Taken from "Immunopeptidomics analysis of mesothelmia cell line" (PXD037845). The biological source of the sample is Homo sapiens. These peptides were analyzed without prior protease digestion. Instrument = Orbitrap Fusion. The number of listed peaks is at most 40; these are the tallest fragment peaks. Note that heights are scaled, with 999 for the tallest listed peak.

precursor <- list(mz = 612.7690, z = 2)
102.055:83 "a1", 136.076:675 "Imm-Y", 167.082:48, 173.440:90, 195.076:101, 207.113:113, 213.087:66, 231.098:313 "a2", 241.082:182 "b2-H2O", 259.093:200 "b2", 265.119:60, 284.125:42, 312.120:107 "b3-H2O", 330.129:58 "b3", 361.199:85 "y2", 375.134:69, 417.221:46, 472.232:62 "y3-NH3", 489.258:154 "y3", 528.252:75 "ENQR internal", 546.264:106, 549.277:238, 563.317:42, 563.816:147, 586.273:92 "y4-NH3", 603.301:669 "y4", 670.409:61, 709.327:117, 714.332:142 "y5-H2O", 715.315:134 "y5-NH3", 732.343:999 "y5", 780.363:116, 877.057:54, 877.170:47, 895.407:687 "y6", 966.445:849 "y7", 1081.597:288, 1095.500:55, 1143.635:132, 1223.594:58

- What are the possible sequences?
  EEAYENQRW 99%